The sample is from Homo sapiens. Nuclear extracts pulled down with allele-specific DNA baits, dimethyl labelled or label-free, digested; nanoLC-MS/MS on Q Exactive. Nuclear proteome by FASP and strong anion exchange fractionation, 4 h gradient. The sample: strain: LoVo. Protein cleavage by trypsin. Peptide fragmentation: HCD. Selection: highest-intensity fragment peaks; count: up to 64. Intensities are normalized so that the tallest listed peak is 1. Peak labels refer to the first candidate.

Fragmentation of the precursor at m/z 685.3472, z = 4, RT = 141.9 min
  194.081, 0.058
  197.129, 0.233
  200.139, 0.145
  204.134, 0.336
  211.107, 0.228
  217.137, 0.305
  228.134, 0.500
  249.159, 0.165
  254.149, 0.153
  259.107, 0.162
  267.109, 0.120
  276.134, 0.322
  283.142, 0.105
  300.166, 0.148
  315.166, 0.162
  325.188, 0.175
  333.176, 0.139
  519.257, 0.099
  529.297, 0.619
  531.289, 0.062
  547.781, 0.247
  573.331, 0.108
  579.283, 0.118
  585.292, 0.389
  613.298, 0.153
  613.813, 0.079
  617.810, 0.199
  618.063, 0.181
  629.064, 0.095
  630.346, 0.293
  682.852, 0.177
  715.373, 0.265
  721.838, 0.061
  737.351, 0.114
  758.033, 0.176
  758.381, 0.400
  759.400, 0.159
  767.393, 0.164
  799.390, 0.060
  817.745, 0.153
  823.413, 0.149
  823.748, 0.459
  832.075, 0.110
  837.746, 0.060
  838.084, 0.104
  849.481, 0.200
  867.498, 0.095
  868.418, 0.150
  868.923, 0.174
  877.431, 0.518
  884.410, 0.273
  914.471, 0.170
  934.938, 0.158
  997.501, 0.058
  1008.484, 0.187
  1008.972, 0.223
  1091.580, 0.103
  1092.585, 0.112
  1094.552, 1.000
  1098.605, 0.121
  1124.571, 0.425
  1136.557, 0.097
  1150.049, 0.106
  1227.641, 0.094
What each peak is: 529.297 = y(5), 877.431 = y(15)++, 228.134 = int VGA, 585.292 = y(15)+++, 204.134 = y(2), 630.346 = y(6), 617.810 = y(22)++++, 1008.484 = y(17)++, 618.063 = y(22)++++ M+1, 682.852 = y(12)++, 758.033 = y(20)+++, 325.188 = int PVGA, 868.923 = y(15)-NH3++, 914.471 = y(8), 767.393 = y(7), 315.166 = y(3)-H2O, 934.938 = y(16)++, 254.149 = int PVG, 868.418 = y(15)-H2O++, 823.413 = y(22)+++, 333.176 = y(3), 1098.605 = y(10), 737.351 = b(19)+++, 1136.557 = y(20)++, 1227.641 = y(11)
Candidates:
1) [+43.0058]-LNPVGAKFDPYEHEALFHTPVEGK (prob. 95%)
2) LNPVGAK[+43.0058]FDPYEHEALFHTPVEGK (prob. 5%)
PTMs: carbamylation on the N-terminus; Chemical formula: C126H184N32O37; Error: +3.5 ppm; Explained intensity: 43%; Bonds covered: 14 of 23; Observed mass: 2737.360 Da; Order not fixed by the main ion series: L1-N2, P3-V4, G5-K7, P10-E12, A15-L16, P20-V21, G23-K24